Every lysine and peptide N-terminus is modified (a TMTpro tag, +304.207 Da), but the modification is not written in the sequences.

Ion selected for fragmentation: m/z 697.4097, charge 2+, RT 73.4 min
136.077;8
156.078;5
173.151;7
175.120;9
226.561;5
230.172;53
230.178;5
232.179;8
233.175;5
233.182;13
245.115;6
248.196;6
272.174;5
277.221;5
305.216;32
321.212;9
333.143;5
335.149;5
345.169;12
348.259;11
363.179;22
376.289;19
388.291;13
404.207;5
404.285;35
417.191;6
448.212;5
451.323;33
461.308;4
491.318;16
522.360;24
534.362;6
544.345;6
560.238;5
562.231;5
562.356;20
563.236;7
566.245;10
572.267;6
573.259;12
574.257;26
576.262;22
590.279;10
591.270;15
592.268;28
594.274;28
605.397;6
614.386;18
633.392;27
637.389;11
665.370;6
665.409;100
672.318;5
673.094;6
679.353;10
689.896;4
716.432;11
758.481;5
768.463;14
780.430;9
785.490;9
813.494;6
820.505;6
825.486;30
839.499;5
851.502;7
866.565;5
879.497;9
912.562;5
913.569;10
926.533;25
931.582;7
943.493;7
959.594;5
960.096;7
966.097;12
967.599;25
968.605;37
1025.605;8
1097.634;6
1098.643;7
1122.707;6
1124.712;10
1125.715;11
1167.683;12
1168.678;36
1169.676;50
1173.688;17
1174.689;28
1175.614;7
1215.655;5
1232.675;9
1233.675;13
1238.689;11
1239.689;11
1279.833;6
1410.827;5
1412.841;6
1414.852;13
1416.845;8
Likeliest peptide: VSAAM(ox)YK
How sure: confident, 99%
Other possibilities: nothing close
Molecular formula: C50[13C]14H106N10[15N]4O17S
Error: +8.3 ppm
Explained intensity: 30%
Bond coverage: 6 of 6
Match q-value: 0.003
Protein: Cytoplasmic FMR1-interacting protein 1 (Cyfip1, Q7TMB8)
Protein's organism: Mus musculus
Measured neutral mass: 1392.805 Da
Stretches of unproven order: none
Annotated peaks: 136.077 = immonium Y, 305.216 = whole tag, 376.289 = a1, 404.285 = b1, 451.323 = y1, 491.318 = b2, 534.362 = a3, 544.345 = b3-H2O, 562.356 = b3, 605.397 = a4, 614.386 = y2, 633.392 = b4, 665.409 = precursor-CH4SO++, 716.432 = b5-CH4SO, 768.463 = y4-CH4SO, 780.430 = b5, 839.499 = y5-CH4SO, 879.497 = b6-CH4SO, 926.533 = y6-CH4SO, 943.493 = b6

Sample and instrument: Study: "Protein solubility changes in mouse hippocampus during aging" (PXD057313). Organism(s): Mus musculus. Proteins were digested with trypsin. These are HCD spectra acquired on Orbitrap Exploris 480.